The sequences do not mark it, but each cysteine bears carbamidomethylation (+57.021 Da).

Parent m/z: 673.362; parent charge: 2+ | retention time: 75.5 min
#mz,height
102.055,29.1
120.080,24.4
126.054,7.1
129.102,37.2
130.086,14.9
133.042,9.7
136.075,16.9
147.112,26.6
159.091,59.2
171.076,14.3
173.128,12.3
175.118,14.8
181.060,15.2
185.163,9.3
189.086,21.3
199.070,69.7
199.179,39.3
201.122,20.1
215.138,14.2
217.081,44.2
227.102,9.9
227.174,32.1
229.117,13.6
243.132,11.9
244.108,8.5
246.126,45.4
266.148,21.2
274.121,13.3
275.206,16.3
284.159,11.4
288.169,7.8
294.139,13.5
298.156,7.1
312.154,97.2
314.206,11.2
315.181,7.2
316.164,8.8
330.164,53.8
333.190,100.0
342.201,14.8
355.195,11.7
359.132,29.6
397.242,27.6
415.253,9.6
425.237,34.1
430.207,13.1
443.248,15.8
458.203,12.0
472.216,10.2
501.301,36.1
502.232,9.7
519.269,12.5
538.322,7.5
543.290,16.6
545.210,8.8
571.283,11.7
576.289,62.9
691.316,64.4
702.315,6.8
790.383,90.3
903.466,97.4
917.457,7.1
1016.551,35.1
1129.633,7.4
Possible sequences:
1. ESLLLVDGWWK [0.99]
Modified residues: none
Calculated monoisotopic mass: 1344.7078 Da
Bond coverage: 9 of 10
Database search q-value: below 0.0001
Residues whose order the peaks leave open: E1-S2
Peak labels:
m/z 102.055: a1
m/z 129.102: y1-H2O
m/z 130.086: y1-NH3
m/z 147.112: y1
m/z 159.091: imm W
m/z 173.128: int(SL-CO)
m/z 189.086: a2
m/z 199.070: b2-H2O
m/z 199.179: int(LL-CO)
m/z 201.122: int(SL)
m/z 217.081: b2
m/z 227.174: int(LL)
m/z 244.108: int(GW)
m/z 312.154: b3-H2O
m/z 314.206: int(SLL)
m/z 315.181: y2-H2O
m/z 316.164: y2-NH3
m/z 330.164: b3
m/z 333.190: y2
m/z 359.132: int(DGW)
m/z 415.253: a4
m/z 425.237: b4-H2O
m/z 443.248: b4
m/z 458.203: int(VDGW)
m/z 519.269: y3
m/z 538.322: b5-H2O
m/z 545.210: int(DGWW)
m/z 576.289: y4
m/z 691.316: y5
m/z 790.383: y6
m/z 903.466: y7
m/z 1016.551: y8
m/z 1129.633: y9

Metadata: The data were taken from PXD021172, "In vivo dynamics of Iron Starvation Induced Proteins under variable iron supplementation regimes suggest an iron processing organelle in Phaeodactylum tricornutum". The sample originates from Phaeodactylum tricornutum. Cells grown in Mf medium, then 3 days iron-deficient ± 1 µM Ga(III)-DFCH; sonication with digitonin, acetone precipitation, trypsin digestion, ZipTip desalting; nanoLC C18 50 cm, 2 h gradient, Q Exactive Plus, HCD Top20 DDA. Sample conditions: material: cells. Protease used: trypsin. MS instrument: Q Exactive Plus.